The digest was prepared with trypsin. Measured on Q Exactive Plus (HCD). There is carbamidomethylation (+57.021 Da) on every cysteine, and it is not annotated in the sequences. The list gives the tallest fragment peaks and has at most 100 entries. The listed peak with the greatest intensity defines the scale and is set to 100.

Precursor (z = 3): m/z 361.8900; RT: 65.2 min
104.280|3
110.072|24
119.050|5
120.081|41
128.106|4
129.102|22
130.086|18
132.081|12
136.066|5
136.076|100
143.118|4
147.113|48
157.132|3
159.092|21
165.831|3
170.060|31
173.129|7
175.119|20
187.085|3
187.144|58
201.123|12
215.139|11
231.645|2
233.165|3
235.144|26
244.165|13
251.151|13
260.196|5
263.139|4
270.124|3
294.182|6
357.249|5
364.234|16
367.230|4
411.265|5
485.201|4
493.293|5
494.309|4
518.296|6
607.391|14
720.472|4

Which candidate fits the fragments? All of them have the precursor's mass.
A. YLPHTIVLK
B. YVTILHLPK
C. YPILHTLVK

B; YVTILHLPK. How many b and y ions does each candidate match? 2 for A, 8 for B and 1 for C.

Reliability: 99%
Annotated peaks: [(110.072, "Imm-H"), (129.102, "y1-18"), (130.086, "y1-17"), (136.076, "Imm-Y"), (147.113, "y1"), (173.129, "internal VT-28"), (187.144, "internal TI-28"), (201.123, "internal VT"), (215.139, "internal TI"), (235.144, "a2"), (244.165, "y2"), (251.151, "internal LH"), (263.139, "b2"), (357.249, "y3"), (364.234, "internal ILH"), (411.265, "y7^2"), (494.309, "y4"), (607.391, "y5"), (720.472, "y6")]